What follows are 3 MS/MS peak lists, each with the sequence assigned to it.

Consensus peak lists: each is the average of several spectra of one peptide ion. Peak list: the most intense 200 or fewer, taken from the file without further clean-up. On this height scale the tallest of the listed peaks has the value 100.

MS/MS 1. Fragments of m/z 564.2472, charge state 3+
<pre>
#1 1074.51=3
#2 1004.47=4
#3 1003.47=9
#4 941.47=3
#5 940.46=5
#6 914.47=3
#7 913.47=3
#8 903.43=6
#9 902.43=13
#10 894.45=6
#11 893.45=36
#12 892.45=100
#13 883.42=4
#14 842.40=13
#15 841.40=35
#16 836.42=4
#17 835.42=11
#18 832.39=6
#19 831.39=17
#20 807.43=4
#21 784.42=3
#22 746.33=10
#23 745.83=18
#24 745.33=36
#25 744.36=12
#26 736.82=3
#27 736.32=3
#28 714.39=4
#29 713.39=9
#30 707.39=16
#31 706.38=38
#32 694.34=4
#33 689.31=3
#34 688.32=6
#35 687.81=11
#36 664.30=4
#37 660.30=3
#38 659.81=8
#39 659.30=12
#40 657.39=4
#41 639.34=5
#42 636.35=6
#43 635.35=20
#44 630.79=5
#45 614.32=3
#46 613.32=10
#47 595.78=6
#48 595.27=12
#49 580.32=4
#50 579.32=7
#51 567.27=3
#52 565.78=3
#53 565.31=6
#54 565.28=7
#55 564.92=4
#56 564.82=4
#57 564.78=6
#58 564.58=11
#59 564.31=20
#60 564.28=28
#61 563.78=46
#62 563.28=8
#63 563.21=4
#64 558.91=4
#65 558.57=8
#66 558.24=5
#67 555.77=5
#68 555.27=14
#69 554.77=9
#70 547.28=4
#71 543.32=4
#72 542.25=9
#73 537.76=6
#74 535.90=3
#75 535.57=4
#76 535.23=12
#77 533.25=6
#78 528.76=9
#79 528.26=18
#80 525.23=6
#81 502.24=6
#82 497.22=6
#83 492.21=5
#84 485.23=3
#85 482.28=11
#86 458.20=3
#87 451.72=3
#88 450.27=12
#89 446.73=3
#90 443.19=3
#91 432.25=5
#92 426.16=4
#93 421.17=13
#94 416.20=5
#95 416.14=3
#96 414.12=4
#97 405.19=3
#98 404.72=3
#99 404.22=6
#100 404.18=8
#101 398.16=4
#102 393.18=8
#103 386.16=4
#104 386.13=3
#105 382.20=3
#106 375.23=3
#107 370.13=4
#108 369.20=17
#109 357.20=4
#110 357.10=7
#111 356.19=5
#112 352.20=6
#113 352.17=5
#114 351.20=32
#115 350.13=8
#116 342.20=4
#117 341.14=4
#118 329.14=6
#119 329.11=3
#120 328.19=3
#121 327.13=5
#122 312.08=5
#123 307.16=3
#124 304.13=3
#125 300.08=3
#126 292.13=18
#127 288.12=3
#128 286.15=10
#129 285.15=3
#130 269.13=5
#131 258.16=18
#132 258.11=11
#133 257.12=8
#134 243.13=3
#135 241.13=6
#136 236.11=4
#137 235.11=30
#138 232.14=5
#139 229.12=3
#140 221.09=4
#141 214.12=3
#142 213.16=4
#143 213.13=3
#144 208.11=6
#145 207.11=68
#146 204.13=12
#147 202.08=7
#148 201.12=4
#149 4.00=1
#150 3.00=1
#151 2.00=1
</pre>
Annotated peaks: y2 +GR = 232.14, y3 +H = 369.20, y4 +L = 482.28, y5 +M = 613.32, y5(2+) = 307.16, y6 +M = 744.36, y7 +S = 831.39, y7(2+) = 416.20, y8 +A = 902.43, y8(2+) = 451.72, y9 +T = 1003.47, y9(2+) = 502.24, y10 +A = 1074.51, y10(2+) = 537.76, y11(2+) +D = 595.27, y12(2+) +A = 630.79, y13(2+) +G = 659.30, y14(2+) +G = 687.81, y15(2+) +N[+0.9840] = 745.33, y15(3+) = 497.22, y16(3+) +N = 535.23, b2 +SN = 202.08, y3-NH3 = 352.17, y15-H2O(2+) = 736.32, y15-NH3(2+) = 736.82, b3-NH3 = 300.08, b4-NH3 = 357.10, b5-NH3 = 414.12, prec-H2O(3+) = 558.24, prec-NH3(3+) = 558.57, internal ADA = 258.11, internal DAT = 288.12, y16(3+) isotope = 535.57, y16(3+) 2nd isotope = 535.90, prec-NH3(3+) isotope = 558.91, y11(2+) isotope = 595.78, y5 isotope = 614.32, y13(2+) isotope = 659.81, y13(2+) 2nd isotope = 660.30, y14(2+) isotope = 688.32, y15(2+) isotope = 745.83, y15(2+) 2nd isotope = 746.33, y7 isotope = 832.39, y8 isotope = 903.43, y9 isotope = 1004.47
Candidates, best first:
* SNN[+0.9840]GGADATASMMLHGR	99%
PTMs: deamidation on N3
Elemental formula: C65H107N23O26S2
Share of listed intensity explained: 27%
Bond coverage: 15 of 16

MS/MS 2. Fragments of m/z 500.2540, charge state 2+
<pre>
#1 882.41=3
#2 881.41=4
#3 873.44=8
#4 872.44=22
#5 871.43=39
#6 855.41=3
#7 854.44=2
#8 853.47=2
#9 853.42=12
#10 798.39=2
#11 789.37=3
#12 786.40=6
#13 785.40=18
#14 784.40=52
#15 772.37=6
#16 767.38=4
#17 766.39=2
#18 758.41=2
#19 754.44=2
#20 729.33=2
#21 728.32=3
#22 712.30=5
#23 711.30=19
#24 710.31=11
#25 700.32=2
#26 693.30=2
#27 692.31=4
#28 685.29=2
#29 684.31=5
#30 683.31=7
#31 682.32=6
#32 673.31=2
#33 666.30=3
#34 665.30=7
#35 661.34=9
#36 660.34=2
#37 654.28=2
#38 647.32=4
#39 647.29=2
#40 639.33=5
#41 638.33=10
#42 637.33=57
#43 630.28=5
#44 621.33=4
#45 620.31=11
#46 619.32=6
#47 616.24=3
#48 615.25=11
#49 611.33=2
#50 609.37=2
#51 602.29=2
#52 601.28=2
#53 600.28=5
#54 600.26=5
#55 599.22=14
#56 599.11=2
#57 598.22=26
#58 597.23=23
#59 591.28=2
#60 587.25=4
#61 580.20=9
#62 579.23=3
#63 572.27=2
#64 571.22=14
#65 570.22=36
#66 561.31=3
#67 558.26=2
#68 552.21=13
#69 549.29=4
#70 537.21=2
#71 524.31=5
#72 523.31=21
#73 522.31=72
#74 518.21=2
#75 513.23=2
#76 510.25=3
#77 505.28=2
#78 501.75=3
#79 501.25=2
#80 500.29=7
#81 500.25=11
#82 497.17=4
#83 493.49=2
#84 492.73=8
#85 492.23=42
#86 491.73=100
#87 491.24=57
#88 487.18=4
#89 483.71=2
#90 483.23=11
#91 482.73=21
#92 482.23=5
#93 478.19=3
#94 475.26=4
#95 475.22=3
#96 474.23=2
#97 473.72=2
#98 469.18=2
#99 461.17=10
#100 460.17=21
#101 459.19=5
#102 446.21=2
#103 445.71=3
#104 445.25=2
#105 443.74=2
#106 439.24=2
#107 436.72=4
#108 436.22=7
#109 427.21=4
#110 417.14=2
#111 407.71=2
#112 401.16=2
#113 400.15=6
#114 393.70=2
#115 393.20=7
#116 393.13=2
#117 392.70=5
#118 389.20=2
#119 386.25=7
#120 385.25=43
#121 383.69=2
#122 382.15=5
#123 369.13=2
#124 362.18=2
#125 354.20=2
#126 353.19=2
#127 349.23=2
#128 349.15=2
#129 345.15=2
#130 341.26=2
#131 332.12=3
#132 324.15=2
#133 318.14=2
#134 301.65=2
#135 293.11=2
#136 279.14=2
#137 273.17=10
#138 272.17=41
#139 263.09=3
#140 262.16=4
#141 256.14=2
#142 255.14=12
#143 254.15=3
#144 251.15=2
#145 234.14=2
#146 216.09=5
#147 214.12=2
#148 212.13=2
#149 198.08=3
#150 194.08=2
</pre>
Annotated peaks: y2 +PR = 272.17, y3 +I = 385.25, y4 +H = 522.31, y5 +D = 637.33, y6 +F = 784.40, y6(2+) = 392.70, y7 +S = 871.43, y7(2+) = 436.22, b2 +QS = 216.09, b4 +FD = 478.19, b5 +H = 615.25, b6 +I = 728.32, y2-H2O = 254.15, y2-NH3 = 255.14, y4-NH3 = 505.28, y5-H2O = 619.32, y5-NH3 = 620.31, y6-H2O = 766.39, y6-NH3 = 767.38, y6-H2O(2+) = 383.69, y7-H2O = 853.42, y7-H2O(2+) = 427.21, b2-H2O = 198.08, b3-H2O = 345.15, b4-H2O = 460.17, b5-H2O = 597.23, b5-NH3 = 598.22, b6-H2O = 710.31, b6-NH3 = 711.30, a5 = 587.25, prec-H2O(2+) = 491.24, prec-NH3(2+) = 491.73, prec(2+) = 500.25, internal HI = 251.15, internal FDH = 400.15, internal SFDH = 487.18, internal FDHI = 513.23, y2-NH3 isotope = 256.14, y2 isotope = 273.17, y3 isotope = 386.25, internal FDH isotope = 401.16, y7(2+) isotope = 436.72, b4-H2O isotope = 461.17, prec-NH3(2+) isotope = 492.23, prec-NH3(2+) 2nd isotope = 492.73, y4 isotope = 523.31, y4 2nd isotope = 524.31, b5-NH3 isotope = 599.22, b5 isotope = 616.24, y5 isotope = 638.33, y5 2nd isotope = 639.33, b6-NH3 isotope = 712.30, b6 isotope = 729.33, y6 isotope = 785.40, y6 2nd isotope = 786.40, y7-H2O isotope = 854.44, y7 isotope = 872.44, y7 2nd isotope = 873.44
Candidates, best first:
* QSFDHIPR	99%
PTMs: none
Elemental formula: C44H66N14O13
Share of listed intensity explained: 72%
Bond coverage: 6 of 7

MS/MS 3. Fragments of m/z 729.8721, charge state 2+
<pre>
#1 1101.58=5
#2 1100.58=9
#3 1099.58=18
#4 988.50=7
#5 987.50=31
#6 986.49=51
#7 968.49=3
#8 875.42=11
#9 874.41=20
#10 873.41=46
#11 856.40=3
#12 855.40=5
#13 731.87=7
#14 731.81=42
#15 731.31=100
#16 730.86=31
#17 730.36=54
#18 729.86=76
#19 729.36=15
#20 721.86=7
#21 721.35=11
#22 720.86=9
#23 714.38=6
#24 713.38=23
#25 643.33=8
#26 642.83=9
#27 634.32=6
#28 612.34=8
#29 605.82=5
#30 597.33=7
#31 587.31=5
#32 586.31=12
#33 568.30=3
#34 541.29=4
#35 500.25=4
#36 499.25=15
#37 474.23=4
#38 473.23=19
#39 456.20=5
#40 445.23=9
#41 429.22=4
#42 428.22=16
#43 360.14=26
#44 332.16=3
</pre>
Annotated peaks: y4 = 428.22, y5 +A = 499.25, y6 +L = 612.34, y7 +T = 713.38, y8 +C[+57.0215] = 873.41, y9 +L = 986.49, y10 +I = 1099.58, y12(2+) +GQ = 642.83, b4 = 360.14, b5 +I = 473.23, b6 +L = 586.31, y8-H2O = 855.40, y9-H2O = 968.49, y10-H2O(2+) = 541.29, y12-NH3(2+) = 634.32, b5-NH3 = 456.20, b6-H2O = 568.30, a4 = 332.16, a5 = 445.23, prec-H2O(2+) = 720.86, prec-NH3(2+) = 721.35, prec(2+) = 729.86, y4 isotope = 429.22, b5 isotope = 474.23, y5 isotope = 500.25, b6 isotope = 587.31, y12(2+) isotope = 643.33, y7 isotope = 714.38, prec-NH3(2+) isotope = 721.86, prec(2+) isotope = 730.36, prec(2+) 2nd isotope = 730.86, y8-H2O isotope = 856.40, y8 isotope = 874.41, y8 2nd isotope = 875.42, y9 isotope = 987.50, y9 2nd isotope = 988.50, y10 isotope = 1100.58, y10 2nd isotope = 1101.58
Candidates, best first:
* SSGQILC[+57.0215]TLAGHSK	99%
PTMs: carbamidomethylation on C7
Elemental formula: C60H103N19O21S
Share of listed intensity explained: 77%
Bond coverage: 8 of 13

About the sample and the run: Source species: Zea mays. Which fragmentation method? CID.